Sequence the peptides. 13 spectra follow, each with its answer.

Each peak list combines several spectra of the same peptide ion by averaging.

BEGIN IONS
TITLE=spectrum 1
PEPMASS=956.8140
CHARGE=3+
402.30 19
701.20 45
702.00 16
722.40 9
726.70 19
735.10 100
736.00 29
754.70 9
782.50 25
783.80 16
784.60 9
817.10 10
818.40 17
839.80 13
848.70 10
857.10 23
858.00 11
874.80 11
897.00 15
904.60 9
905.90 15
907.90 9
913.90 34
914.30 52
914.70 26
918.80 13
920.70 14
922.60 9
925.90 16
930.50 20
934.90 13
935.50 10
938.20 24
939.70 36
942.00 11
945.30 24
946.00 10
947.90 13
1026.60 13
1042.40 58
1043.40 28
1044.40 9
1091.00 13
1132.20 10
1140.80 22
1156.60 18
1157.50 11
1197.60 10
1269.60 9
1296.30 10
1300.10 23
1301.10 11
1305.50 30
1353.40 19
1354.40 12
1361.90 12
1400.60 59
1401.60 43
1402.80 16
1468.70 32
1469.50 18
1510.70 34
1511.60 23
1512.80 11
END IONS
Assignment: LRPPGINEENANYPFNPQEVNTLNK
Estimated confidence: 0.99
Also possible: none in contention
Share of listed intensity explained: 50%; Bonds covered: 12 of 24; Order taken from the database: L1-R2, P3-N10, V20-N21, T22-K25
Marked peaks:
m/z 945.30: y8
m/z 1042.40: y9
m/z 1156.60: y10
m/z 1400.60: y12
m/z 701.20: y12++
m/z 782.50: y13++
m/z 839.80: y14++
m/z 874.80: y15++
m/z 1300.10: y23++
m/z 1305.50: b12
m/z 1468.70: b13
m/z 735.10: b13++
m/z 783.80: b14++
m/z 857.10: b15++
m/z 914.30: b16++
m/z 1026.60: b18++
m/z 1091.00: b19++
m/z 1197.60: b21++
m/z 1043.40: y9 isotope
m/z 1157.50: y10 isotope
m/z 1401.60: y12 isotope
m/z 1469.50: b13 isotope

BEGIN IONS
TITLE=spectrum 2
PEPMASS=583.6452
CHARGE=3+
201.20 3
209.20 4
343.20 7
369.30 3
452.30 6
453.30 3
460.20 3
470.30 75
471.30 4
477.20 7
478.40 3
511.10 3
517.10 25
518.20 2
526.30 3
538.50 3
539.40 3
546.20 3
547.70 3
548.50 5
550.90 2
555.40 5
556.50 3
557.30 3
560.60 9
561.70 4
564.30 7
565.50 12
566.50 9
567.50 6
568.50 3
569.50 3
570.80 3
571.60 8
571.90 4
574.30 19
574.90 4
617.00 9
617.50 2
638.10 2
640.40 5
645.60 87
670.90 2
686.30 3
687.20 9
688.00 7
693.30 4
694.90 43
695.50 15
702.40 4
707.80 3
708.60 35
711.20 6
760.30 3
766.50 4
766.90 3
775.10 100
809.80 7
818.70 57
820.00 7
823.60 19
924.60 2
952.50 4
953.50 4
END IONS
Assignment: ISC[+57.0215]VGLSEVSAETIKR
Estimated confidence: 0.90
Also possible: none in contention
Share of listed intensity explained: 44%; Bonds covered: 6 of 15; Order taken from the database: G5-L6, S7-E8, V9-R16
Marked peaks:
m/z 452.30: y8++
m/z 560.60: y10++
m/z 645.60: y12++
m/z 694.90: y13++
m/z 775.10: y14++
m/z 818.70: y15++
m/z 201.20: b2
m/z 460.20: b4
m/z 617.00: y11++ or b12++

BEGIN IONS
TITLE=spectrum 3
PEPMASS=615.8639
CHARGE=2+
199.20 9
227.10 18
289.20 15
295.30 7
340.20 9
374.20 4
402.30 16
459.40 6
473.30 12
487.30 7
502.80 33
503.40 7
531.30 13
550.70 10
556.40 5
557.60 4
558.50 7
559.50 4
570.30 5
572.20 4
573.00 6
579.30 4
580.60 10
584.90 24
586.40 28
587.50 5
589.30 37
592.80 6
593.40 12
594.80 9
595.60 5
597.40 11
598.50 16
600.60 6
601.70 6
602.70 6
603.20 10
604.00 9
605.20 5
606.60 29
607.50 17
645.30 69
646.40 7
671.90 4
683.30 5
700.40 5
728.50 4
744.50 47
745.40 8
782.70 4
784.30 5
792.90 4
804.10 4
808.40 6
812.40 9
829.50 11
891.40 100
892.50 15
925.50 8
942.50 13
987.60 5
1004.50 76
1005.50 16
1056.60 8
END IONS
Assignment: ILIFVNEINR
Estimated confidence: 0.99
Also possible: none in contention
Share of listed intensity explained: 64%; Bonds covered: 8 of 9; Order taken from the database: none
Marked peaks:
m/z 289.20: y2
m/z 402.30: y3
m/z 531.30: y4
m/z 645.30: y5
m/z 744.50: y6
m/z 891.40: y7
m/z 1004.50: y8
m/z 502.80: y8++
m/z 227.10: b2
m/z 340.20: b3
m/z 487.30: b4
m/z 586.40: b5
m/z 700.40: b6
m/z 829.50: b7
m/z 942.50: b8
m/z 1056.60: b9
m/z 987.60: y8-NH3
m/z 683.30: b6-NH3
m/z 812.40: b7-NH3
m/z 925.50: b8-NH3
m/z 199.20: a2
m/z 459.40: a4
m/z 558.50: a5
m/z 587.50: b5 isotope
m/z 646.40: y5 isotope
m/z 745.40: y6 isotope
m/z 892.50: y7 isotope
m/z 1005.50: y8 isotope

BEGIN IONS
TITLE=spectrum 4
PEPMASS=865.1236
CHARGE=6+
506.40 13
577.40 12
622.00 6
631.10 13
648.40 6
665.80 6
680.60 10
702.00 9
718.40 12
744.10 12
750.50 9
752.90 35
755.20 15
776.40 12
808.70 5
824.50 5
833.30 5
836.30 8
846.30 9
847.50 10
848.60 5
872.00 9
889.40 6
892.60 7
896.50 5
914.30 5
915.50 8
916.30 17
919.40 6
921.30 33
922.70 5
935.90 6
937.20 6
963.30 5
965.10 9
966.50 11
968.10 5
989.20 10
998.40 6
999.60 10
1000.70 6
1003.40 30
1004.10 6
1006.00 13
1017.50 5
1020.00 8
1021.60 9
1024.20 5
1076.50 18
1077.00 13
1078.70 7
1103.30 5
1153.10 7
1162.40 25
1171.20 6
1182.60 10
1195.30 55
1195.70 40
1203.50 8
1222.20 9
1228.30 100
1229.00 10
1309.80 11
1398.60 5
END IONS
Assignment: LIDDGSHVHNVYQHIFYIPDPTLAFVGLALHVVPFPTSQAQAAFLAR
Estimated confidence: 0.90
Also possible: none in contention
Share of listed intensity explained: 39%; Bonds covered: 12 of 46; Order taken from the database: L1-Y17, P19-D20, P21-A24, F25-V32, P34-F35, P36-Q39, F44-R47
Marked peaks:
m/z 506.40: y4
m/z 577.40: y5
m/z 648.40: y6
m/z 776.40: y7
m/z 847.50: y8
m/z 631.10: y12++
m/z 752.90: y14++
m/z 1020.00: b17++
m/z 1076.50: b18++
m/z 1182.60: b20++
m/z 916.30: b24+++
m/z 1195.30: b32+++
m/z 1228.30: b33+++
m/z 848.60: y8 isotope

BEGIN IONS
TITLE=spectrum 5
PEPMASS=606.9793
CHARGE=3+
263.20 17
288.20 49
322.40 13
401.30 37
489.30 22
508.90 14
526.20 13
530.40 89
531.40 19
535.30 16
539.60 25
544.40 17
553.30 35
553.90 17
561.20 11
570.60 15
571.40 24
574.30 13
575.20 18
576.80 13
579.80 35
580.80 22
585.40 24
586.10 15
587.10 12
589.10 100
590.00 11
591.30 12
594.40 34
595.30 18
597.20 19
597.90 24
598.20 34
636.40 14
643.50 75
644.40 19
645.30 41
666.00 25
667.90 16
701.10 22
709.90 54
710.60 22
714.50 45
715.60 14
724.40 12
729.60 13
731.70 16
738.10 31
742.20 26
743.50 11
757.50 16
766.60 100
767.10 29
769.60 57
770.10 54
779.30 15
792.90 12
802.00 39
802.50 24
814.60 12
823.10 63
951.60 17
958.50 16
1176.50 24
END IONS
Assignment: SEQGSGPVTDFAIELLR
Estimated confidence: 0.99
Also possible: none in contention
Share of listed intensity explained: 56%; Bonds covered: 11 of 16; Order taken from the database: S1-E2, G4-S5, G6-V8, T9-D10
Marked peaks:
m/z 288.20: y2
m/z 401.30: y3
m/z 530.40: y4
m/z 643.50: y5
m/z 714.50: y6
m/z 539.60: y9++
m/z 666.00: y12++
m/z 738.10: y14++
m/z 802.00: y15++
m/z 489.30: b5
m/z 742.20: b8
m/z 958.50: b10
m/z 553.30: b11++
m/z 1176.50: b12
m/z 645.30: b13++
m/z 766.60: b15++
m/z 823.10: b16++
m/z 544.40: b11-H2O++
m/z 636.40: b13-H2O++
m/z 757.50: b15-H2O++
m/z 322.40: y5++ or b7++
m/z 579.80: b12-H2O++ or y10-H2O++
m/z 589.10: y10++ or b12++
m/z 531.40: y4 isotope
m/z 644.40: y5 isotope
m/z 715.60: y6 isotope

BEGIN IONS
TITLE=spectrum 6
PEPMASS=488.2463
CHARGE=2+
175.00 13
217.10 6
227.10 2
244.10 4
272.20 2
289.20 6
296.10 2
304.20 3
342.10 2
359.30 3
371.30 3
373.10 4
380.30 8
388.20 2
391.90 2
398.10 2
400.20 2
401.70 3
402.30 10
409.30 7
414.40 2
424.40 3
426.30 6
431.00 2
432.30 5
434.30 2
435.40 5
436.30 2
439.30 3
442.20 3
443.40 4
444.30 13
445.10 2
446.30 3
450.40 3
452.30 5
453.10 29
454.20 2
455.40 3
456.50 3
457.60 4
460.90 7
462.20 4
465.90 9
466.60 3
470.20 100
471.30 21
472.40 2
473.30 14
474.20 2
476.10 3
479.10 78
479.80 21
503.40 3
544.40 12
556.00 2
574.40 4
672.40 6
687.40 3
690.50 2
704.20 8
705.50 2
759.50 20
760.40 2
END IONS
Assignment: SESQAALNR
Estimated confidence: 0.99
Also possible: none in contention
Share of listed intensity explained: 38%; Bonds covered: 7 of 8; Order taken from the database: S1-E2
Marked peaks:
m/z 175.00: y1
m/z 289.20: y2
m/z 402.30: y3
m/z 473.30: y4
m/z 544.40: y5
m/z 672.40: y6
m/z 759.50: y7
m/z 380.30: y7++
m/z 217.10: b2
m/z 304.20: b3
m/z 432.30: b4
m/z 503.40: b5
m/z 574.40: b6
m/z 687.40: b7
m/z 272.20: y2-NH3
m/z 479.10: precursor-H2O++
m/z 474.20: y4 isotope
m/z 760.40: y7 isotope

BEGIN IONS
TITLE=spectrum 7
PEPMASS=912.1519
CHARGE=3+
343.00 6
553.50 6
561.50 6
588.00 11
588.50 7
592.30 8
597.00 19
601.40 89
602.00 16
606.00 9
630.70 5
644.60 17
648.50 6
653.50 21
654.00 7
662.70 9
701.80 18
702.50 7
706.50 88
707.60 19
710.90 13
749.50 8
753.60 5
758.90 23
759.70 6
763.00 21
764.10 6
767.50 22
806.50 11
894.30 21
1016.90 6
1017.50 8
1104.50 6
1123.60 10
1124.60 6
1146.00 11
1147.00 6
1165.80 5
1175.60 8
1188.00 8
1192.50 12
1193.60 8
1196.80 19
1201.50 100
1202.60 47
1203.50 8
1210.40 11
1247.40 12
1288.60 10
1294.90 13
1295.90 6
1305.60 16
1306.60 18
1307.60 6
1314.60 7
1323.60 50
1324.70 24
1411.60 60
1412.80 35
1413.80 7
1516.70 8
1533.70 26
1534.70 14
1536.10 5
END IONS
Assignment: QLYGQVLHALSLPLPSSNDEQTPVK
Estimated confidence: 0.99
Also possible: none in contention
Share of listed intensity explained: 70%; Bonds covered: 10 of 24; Order taken from the database: Q1-L2, G4-L10, S16-Q21, P23-K25
Marked peaks:
m/z 343.00: y3
m/z 1104.50: y10
m/z 1201.50: y11
m/z 601.40: y11++
m/z 1314.60: y12
m/z 1411.60: y13
m/z 706.50: y13++
m/z 763.00: y14++
m/z 806.50: y15++
m/z 1165.80: y22++
m/z 1247.40: y23++
m/z 1123.60: b10
m/z 1210.40: b11
m/z 606.00: b11++
m/z 1323.60: b12
m/z 662.70: b12++
m/z 710.90: b13++
m/z 1533.70: b14
m/z 767.50: b14++
m/z 1146.00: b21++
m/z 1196.80: b22++
m/z 1192.50: b11-H2O
m/z 1305.60: b12-H2O
m/z 653.50: b12-H2O++
m/z 701.80: b13-H2O++
m/z 894.30: b17-H2O++ or b17-NH3++
m/z 1294.90: b24++ or y24-H2O++
m/z 1124.60: b10 isotope
m/z 1202.60: y11 isotope
m/z 1324.70: b12 isotope
m/z 1534.70: b14 isotope

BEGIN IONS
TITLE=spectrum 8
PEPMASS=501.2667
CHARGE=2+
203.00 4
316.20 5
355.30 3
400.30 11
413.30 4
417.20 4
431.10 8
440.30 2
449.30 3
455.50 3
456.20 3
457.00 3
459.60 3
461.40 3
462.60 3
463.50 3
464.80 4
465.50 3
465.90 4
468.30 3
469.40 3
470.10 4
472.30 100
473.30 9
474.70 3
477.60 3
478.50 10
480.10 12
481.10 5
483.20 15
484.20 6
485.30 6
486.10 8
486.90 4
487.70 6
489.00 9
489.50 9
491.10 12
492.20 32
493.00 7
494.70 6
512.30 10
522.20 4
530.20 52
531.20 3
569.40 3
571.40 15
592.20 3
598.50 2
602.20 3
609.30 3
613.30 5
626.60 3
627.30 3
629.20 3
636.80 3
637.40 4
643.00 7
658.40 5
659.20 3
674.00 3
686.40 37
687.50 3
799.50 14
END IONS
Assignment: SDIDVPSIR
Estimated confidence: 0.99
Also possible: none in contention
Share of listed intensity explained: 57%; Bonds covered: 5 of 8; Order taken from the database: S1-D2, S7-R9
Marked peaks:
m/z 472.30: y4
m/z 571.40: y5
m/z 686.40: y6
m/z 799.50: y7
m/z 400.30: y7++
m/z 203.00: b2
m/z 316.20: b3
m/z 431.10: b4
m/z 530.20: b5
m/z 627.30: b6
m/z 512.30: b5-H2O
m/z 609.30: b6-H2O
m/z 492.20: precursor-H2O++
m/z 473.30: y4 isotope
m/z 531.20: b5 isotope
m/z 687.50: y6 isotope

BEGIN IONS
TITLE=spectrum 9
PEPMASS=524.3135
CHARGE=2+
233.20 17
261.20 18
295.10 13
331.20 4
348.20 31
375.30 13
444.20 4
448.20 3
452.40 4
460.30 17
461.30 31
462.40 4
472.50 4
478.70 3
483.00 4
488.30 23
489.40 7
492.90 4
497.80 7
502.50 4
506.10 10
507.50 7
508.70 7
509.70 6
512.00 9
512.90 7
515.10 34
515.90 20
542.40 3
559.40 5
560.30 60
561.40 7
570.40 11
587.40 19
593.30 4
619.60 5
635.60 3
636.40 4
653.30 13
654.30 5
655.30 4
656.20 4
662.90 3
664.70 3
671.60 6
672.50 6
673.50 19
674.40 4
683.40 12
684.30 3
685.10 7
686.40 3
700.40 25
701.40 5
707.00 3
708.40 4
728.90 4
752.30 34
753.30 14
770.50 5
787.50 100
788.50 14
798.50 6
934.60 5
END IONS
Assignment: LFNIVISNK
Estimated confidence: 0.99
Also possible: none in contention
Share of listed intensity explained: 67%; Bonds covered: 6 of 8; Order taken from the database: S7-K9
Marked peaks:
m/z 348.20: y3
m/z 461.30: y4
m/z 560.30: y5
m/z 673.50: y6
m/z 787.50: y7
m/z 934.60: y8
m/z 375.30: b3
m/z 488.30: b4
m/z 587.40: b5
m/z 700.40: b6
m/z 331.20: y3-NH3
m/z 542.40: y5-H2O
m/z 570.40: b5-NH3
m/z 683.40: b6-NH3
m/z 233.20: a2
m/z 460.30: a4
m/z 559.40: a5
m/z 672.50: a6
m/z 261.20: y2 or b2
m/z 515.10: precursor-H2O++
m/z 462.40: y4 isotope
m/z 489.40: b4 isotope
m/z 561.40: y5 isotope
m/z 674.40: y6 isotope
m/z 684.30: b6-NH3 isotope
m/z 701.40: b6 isotope
m/z 788.50: y7 isotope

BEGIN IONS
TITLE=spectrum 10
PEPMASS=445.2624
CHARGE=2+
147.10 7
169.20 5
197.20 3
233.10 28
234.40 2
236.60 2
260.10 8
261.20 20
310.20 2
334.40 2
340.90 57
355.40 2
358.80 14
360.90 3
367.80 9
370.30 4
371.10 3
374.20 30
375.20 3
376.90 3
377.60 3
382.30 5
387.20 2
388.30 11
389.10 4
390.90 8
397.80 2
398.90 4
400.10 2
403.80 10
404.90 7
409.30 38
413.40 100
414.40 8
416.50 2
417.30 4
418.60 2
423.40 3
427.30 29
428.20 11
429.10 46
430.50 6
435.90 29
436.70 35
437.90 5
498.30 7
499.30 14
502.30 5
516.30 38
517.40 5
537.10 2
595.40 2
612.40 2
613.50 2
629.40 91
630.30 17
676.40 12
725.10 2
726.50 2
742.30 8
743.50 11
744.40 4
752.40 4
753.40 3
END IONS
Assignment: M[+15.9949]LLQQLK
Estimated confidence: 0.99
Also possible: none in contention
Share of listed intensity explained: 40%; Bonds covered: 6 of 6; Order taken from the database: none
Marked peaks:
m/z 147.10: y1
m/z 260.10: y2
m/z 388.30: y3
m/z 516.30: y4
m/z 629.40: y5
m/z 742.30: y6
m/z 261.20: b2
m/z 374.20: b3
m/z 502.30: b4
m/z 743.50: b6
m/z 370.30: y3-H2O
m/z 499.30: y4-NH3
m/z 233.10: a2
m/z 436.70: precursor-H2O++
m/z 375.20: b3 isotope
m/z 389.10: y3 isotope
m/z 517.40: y4 isotope
m/z 744.40: b6 isotope

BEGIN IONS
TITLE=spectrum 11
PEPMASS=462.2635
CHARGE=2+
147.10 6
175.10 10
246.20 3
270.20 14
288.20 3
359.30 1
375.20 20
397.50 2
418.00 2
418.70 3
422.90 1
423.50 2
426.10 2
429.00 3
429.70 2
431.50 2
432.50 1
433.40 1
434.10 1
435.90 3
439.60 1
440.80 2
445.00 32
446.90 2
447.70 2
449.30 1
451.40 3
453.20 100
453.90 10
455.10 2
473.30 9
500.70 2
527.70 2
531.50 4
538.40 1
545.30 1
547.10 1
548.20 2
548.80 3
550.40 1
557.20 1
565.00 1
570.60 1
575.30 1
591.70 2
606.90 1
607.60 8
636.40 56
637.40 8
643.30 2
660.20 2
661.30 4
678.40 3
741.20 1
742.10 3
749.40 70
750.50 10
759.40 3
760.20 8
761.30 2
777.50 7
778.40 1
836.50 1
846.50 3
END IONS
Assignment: SSLYNLVK
Estimated confidence: 0.99
Also possible: none in contention
Share of listed intensity explained: 69%; Bonds covered: 6 of 7; Order taken from the database: N5-L6
Marked peaks:
m/z 246.20: y2
m/z 473.30: y4
m/z 636.40: y5
m/z 749.40: y6
m/z 375.20: y6++
m/z 418.70: y7++
m/z 175.10: b2
m/z 288.20: b3
m/z 678.40: b6
m/z 777.50: b7
m/z 270.20: b3-H2O
m/z 661.30: b6-NH3
m/z 759.40: b7-H2O
m/z 453.20: precursor-H2O++
m/z 637.40: y5 isotope
m/z 750.50: y6 isotope
m/z 778.40: b7 isotope

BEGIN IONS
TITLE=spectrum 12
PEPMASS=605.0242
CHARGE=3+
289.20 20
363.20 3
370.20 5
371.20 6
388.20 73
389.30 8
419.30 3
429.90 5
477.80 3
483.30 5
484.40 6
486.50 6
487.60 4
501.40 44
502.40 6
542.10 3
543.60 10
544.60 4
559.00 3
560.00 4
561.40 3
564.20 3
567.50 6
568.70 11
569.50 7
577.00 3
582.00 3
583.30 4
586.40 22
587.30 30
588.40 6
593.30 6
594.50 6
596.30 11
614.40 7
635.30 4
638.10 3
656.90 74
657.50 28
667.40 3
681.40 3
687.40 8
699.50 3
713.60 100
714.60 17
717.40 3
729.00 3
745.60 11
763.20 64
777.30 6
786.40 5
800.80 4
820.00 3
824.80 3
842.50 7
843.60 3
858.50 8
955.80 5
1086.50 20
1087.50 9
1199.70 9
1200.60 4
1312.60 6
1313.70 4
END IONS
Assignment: IQQFDIILDILLVNR
Estimated confidence: 0.99
Also possible: none in contention
Share of listed intensity explained: 66%; Bonds covered: 10 of 14; Order taken from the database: I1-Q2, Q3-I6
Marked peaks:
m/z 289.20: y2
m/z 388.20: y3
m/z 501.40: y4
m/z 614.40: y5
m/z 842.50: y7
m/z 786.40: y13++
m/z 745.60: b6
m/z 858.50: b7
m/z 429.90: b7++
m/z 486.50: b8++
m/z 1086.50: b9
m/z 543.60: b9++
m/z 1199.70: b10
m/z 656.90: b11++
m/z 713.60: b12++
m/z 763.20: b13++
m/z 820.00: b14++
m/z 371.20: y3-NH3
m/z 483.30: y4-H2O
m/z 717.40: a6
m/z 389.30: y3 isotope
m/z 502.40: y4 isotope
m/z 843.60: y7 isotope
m/z 1087.50: b9 isotope
m/z 1200.60: b10 isotope

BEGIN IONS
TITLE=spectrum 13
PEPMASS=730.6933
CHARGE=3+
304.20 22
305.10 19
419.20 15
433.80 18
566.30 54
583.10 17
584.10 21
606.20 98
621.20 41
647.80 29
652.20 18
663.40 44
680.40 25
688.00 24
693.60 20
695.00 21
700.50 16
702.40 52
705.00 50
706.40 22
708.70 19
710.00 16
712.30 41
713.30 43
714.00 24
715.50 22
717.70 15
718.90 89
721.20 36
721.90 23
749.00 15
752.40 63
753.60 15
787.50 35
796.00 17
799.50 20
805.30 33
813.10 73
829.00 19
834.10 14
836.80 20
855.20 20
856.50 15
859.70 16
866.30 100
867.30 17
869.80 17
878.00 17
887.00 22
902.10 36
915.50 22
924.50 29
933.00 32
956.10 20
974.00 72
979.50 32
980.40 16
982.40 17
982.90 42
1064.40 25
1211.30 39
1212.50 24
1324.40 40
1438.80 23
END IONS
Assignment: ILVEQGFYNFLNWFDER
Estimated confidence: 0.99
Also possible: none in contention
Share of listed intensity explained: 38%; Bonds covered: 10 of 16; Order taken from the database: E4-F7, N9-F10, E16-R17
Marked peaks:
m/z 304.20: y2
m/z 419.20: y3
m/z 566.30: y4
m/z 752.40: y5
m/z 866.30: y6
m/z 433.80: y6++
m/z 979.50: y7
m/z 621.20: y9++
m/z 702.40: y10++
m/z 933.00: y14++
m/z 982.90: y15++
m/z 787.50: b7
m/z 606.20: b10++
m/z 1438.80: b12
m/z 813.10: b13++
m/z 753.60: y5 isotope
m/z 867.30: y6 isotope
m/z 980.40: y7 isotope

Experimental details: Sample organism: Schizosaccharomyces pombe. Which fragmentation method? CID. Expect fragment mass errors of up to 0.5 m/z.